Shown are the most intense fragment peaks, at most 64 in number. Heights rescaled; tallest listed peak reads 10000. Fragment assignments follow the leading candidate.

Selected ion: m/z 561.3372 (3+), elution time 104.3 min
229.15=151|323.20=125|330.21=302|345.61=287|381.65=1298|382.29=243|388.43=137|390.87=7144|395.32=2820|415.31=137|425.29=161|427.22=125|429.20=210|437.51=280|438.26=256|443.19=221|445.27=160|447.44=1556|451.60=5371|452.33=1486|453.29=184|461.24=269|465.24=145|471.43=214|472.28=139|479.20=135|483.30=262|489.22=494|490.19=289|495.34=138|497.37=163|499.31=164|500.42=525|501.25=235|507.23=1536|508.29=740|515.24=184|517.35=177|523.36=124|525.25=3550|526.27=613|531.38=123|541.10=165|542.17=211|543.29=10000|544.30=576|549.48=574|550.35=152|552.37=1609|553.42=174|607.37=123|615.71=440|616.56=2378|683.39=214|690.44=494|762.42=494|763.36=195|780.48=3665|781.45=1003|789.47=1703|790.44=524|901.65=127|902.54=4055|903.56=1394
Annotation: y4-H2O++ (381.65) | y4++ (390.87) | b4++ (395.32) | y5-H2O++ (438.26) | y5++ (447.44) | b5++ (451.60) | b6++ (500.42) | y2+ (552.37) | y2+ 13C (553.42) | b8++ (616.56) | y3+ (683.39) | b3+ (690.44) | y4-H2O+ (762.42) | y4-H2O+ 13C (763.36) | y4+ (780.48) | y4+ 13C (781.45) | b4+ (789.47) | b4+ 13C (790.44) | b5+ (902.54) | b5+ 13C (903.56)
Assignment: [TMTpro]-WQAVLPMTK[TMTpro] (prob. 99%)
Molecular formula: C66[13C]14H130N14[15N]4O18S | Theoretical neutral mass: 1680.9882 Da | Error: +0.9 ppm | Explained intensity: 58% | Measured neutral mass: 1680.990 Da | Order taken from the database: W1-A3

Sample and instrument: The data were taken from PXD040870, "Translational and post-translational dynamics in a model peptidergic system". Sample source (organism): Rattus norvegicus. Sample details: strain: Sprague Dawley; material: supraoptic nucleus (neuronal cell bodies); group: treatments mixed within TMT plex: control and 48 h water deprivation; fraction: 12. The digesting enzyme was trypsin. The instrument was Orbitrap Fusion Lumos, and the fragmentation method was CID. Fragment masses are of low resolution, good to about 0.5 m/z.